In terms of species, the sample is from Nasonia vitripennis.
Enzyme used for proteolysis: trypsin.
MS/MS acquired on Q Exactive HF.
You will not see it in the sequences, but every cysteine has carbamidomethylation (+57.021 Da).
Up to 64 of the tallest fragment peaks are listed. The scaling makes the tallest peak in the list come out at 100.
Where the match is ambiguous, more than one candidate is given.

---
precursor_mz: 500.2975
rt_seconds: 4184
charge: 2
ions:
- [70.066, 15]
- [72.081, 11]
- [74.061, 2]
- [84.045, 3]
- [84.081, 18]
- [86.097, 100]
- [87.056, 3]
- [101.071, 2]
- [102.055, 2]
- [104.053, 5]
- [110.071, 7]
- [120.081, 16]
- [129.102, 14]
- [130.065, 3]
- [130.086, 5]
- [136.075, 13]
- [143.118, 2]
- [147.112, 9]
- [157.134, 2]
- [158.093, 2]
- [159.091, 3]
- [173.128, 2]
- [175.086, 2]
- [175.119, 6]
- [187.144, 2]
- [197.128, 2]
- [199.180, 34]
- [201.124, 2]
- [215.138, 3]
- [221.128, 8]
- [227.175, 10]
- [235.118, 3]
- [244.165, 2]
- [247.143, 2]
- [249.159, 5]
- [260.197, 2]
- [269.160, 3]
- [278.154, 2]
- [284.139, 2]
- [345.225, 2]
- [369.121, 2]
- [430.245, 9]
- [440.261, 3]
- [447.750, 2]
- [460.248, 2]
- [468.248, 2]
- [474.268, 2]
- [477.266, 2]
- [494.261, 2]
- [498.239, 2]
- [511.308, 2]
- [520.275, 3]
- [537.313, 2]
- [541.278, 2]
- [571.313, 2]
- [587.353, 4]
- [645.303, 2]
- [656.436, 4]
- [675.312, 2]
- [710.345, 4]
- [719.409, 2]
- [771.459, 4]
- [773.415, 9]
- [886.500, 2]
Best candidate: ILTLEPWK
Chance of being right: 0.90
Mass error: +0.4 ppm | Share of listed intensity explained: 61% | Backbone bonds with an ion: 4 of 7 | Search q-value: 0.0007 | Neutral mass: 998.580 Da | Order taken from the database: T3-E5, P6-W7
Explained peaks: 147.112 y1 | 430.245 y3 | 773.415 y6 | 886.500 y7 | 227.175 b2 | 129.102 y1-H2O | 130.086 y1-NH3 | 541.278 y4-H2O | 199.180 a2 | 187.144 internal LT-CO | 197.128 internal LT-H2O | 215.138 internal LT | 284.139 internal PW | 70.066 imm. P | 74.061 imm. T | 84.045 imm. E-H2O | 84.081 imm. K-NH3 | 86.097 imm. L/I | 102.055 imm. E | 159.091 imm. W